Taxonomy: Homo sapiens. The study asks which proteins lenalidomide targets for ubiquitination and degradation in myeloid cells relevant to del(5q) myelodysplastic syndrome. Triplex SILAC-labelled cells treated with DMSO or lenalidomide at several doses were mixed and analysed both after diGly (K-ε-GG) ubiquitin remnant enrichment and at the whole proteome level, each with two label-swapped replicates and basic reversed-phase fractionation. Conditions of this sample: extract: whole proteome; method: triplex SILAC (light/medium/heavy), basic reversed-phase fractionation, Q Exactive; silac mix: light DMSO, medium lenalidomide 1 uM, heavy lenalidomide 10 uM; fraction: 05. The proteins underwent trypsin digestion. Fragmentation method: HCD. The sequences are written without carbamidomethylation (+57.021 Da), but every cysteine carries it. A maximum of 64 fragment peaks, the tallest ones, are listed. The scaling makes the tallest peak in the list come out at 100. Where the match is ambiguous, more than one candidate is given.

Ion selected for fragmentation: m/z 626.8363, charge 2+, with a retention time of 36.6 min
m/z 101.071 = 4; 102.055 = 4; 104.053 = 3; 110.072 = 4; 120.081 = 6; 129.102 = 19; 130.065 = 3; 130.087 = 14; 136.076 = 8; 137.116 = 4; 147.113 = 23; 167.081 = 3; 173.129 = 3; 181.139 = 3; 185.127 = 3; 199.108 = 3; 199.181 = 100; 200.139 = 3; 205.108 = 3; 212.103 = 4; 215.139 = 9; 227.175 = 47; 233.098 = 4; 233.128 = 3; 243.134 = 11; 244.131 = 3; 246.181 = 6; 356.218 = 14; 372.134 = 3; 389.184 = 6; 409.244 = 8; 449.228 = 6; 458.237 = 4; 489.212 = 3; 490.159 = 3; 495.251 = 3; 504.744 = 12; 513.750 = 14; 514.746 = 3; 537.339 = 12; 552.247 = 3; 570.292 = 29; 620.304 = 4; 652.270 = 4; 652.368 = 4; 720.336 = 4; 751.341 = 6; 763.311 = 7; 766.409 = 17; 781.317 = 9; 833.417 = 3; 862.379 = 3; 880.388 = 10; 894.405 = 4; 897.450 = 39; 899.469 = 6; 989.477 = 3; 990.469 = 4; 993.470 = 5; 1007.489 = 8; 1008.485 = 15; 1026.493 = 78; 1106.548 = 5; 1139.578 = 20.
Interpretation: ILEMNDKYVK 99%
PTMs: none | Chemical formula: C56H93N13O17S | Theoretical neutral mass: 1251.6533 Da | Explained intensity: 79% | Organism: Homo sapiens
Fragment matches:
m/z 101.071 = 4 (n/a); 102.055 = 4 (immonium E); 104.053 = 3 (immonium M); 110.072 = 4 (n/a); 120.081 = 6 (n/a); 129.102 = 19 (y1-H2O); 130.065 = 3 (n/a); 130.087 = 14 (y1-NH3); 136.076 = 8 (immonium Y); 137.116 = 4 (n/a); 147.113 = 23 (y1); 167.081 = 3 (n/a); 173.129 = 3 (n/a); 181.139 = 3 (n/a); 185.127 = 3 (n/a); 199.108 = 3 (n/a); 199.181 = 100 (a2); 200.139 = 3 (n/a); 205.108 = 3 (n/a); 212.103 = 4 (n/a); 215.139 = 9 (int LE-CO); 227.175 = 47 (b2); 233.098 = 4 (n/a); 233.128 = 3 (n/a); 243.134 = 11 (int LE); 244.131 = 3 (int DK); 246.181 = 6 (y2); 356.218 = 14 (b3); 372.134 = 3 (n/a); 389.184 = 6 (n/a); 409.244 = 8 (y3); 449.228 = 6 (y7++); 458.237 = 4 (n/a); 489.212 = 3 (int MNDK); 490.159 = 3 (int EMND); 495.251 = 3 (n/a); 504.744 = 12 (y8-H2O++); 513.750 = 14 (y8++); 514.746 = 3 (n/a); 537.339 = 12 (y4); 552.247 = 3 (n/a); 570.292 = 29 (y9++); 620.304 = 4 (n/a); 652.270 = 4 (n/a); 652.368 = 4 (y5); 720.336 = 4 (n/a); 751.341 = 6 (n/a); 763.311 = 7 (n/a); 766.409 = 17 (y6); 781.317 = 9 (n/a); 833.417 = 3 (n/a); 862.379 = 3 (n/a); 880.388 = 10 (n/a); 894.405 = 4 (n/a); 897.450 = 39 (y7); 899.469 = 6 (n/a); 989.477 = 3 (b8-H2O); 990.469 = 4 (b8-NH3); 993.470 = 5 (n/a); 1007.489 = 8 (b8); 1008.485 = 15 (y8-H2O); 1026.493 = 78 (y8); 1106.548 = 5 (b9); 1139.578 = 20 (y9).